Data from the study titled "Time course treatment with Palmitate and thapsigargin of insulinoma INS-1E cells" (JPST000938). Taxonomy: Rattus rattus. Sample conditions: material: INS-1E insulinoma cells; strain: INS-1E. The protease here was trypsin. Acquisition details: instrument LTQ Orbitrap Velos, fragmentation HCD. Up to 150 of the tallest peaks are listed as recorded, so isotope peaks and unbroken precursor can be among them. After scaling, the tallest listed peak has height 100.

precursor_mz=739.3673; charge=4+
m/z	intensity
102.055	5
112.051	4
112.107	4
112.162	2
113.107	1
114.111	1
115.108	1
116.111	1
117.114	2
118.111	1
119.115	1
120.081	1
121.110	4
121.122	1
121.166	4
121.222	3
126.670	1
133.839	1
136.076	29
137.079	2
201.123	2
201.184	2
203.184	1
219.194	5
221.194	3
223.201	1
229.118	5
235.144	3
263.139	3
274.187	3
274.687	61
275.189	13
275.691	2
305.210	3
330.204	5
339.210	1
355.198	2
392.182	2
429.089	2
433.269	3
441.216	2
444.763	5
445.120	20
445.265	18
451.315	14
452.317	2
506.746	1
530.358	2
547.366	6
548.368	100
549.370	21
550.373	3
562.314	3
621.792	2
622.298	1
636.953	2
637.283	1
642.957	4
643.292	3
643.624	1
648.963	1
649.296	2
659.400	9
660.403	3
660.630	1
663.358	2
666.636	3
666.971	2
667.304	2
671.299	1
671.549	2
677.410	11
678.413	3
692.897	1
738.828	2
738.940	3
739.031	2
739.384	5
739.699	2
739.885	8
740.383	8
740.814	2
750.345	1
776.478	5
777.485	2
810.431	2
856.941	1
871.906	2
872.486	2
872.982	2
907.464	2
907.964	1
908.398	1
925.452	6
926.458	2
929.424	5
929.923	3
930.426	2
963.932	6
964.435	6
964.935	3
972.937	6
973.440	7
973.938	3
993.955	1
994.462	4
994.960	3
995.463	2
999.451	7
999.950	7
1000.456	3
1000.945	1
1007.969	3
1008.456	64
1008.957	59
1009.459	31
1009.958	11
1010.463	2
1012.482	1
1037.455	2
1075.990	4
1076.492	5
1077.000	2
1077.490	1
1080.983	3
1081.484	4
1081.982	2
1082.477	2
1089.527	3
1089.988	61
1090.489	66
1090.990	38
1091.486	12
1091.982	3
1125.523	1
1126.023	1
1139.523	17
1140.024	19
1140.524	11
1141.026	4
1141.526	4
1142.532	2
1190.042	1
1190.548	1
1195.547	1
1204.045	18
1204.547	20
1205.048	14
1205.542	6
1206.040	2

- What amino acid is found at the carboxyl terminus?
  Residue: lysine (K).

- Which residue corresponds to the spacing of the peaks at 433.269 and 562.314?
  Observed 129.045, residue mass 129.043, matched to glutamate (E).

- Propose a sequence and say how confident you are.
  (+304.21)-QETFDSETQESRDSAYVEPK(+304.21)
Confidence in the match: 99%

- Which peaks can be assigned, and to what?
  102.06 immonium E; 113.11 reporter; 114.11 reporter; 115.11 reporter; 116.11 reporter; 117.11 reporter; 118.11 reporter; 119.12 reporter; 121.11 reporter; 121.12 reporter; 136.08 immonium Y; 137.08 immonium Y 13C; 201.12 internal-VE-CO; 229.12 internal-VE; 235.14 internal-YV-CO; 263.14 internal-YV; 274.69 y2^2+; 275.19 y2^2+ 13C; 275.69 y2^2+ 13C2; 305.21 intact tag; 330.20 y3-H2O^2+; 339.21 y3^2+; 392.18 internal-YVE; 433.27 b1; 451.32 y1; 452.32 y1 13C; 530.36 y2-H2O; 548.37 y2; 549.37 y2 13C; 550.37 y2 13C2; 562.31 b2; 659.40 y3-H2O; 660.40 y3-H2O 13C; 663.36 b3; 677.41 y3; 678.41 y3 13C; 776.48 y4; 777.49 y4 13C; 810.43 b4; 856.94 y12^2+; 871.91 b12^2+; 907.46 y13^2+; 907.96 y13^2+ 13C; 925.45 b5; 926.46 b5 13C; 929.42 b13^2+; 929.92 b13^2+ 13C; 930.43 b13^2+ 13C2; 963.93 b14-H2O^2+; 964.44 b14-H2O^2+ 13C; 964.94 b14-H2O^2+ 13C2; 972.94 b14^2+; 973.44 b14^2+ 13C; 973.94 b14^2+ 13C2; 994.46 b6-H2O; 995.46 b6-H2O 13C; 999.45 b15-H2O^2+; 999.95 b15-H2O^2+ 13C; 1000.46 b15-H2O^2+ 13C2; 1000.95 b15-H2O^2+ 13C3; 1008.46 b15^2+; 1008.96 b15^2+ 13C; 1009.46 b15^2+ 13C2; 1009.96 b15^2+ 13C3; 1012.48 b6; 1080.98 b16-H2O^2+; 1081.48 b16-H2O^2+ 13C; 1081.98 b16-H2O^2+ 13C2; 1082.48 b16-H2O^2+ 13C3; 1089.99 b16^2+; 1090.49 b16^2+ 13C; 1090.99 b16^2+ 13C2; 1091.49 b16^2+ 13C3; 1139.52 b17^2+; 1140.02 b17^2+ 13C; 1140.52 b17^2+ 13C2; 1141.03 b17^2+ 13C3; 1204.05 b18^2+; 1204.55 b18^2+ 13C; 1205.05 b18^2+ 13C2; 1205.54 b18^2+ 13C3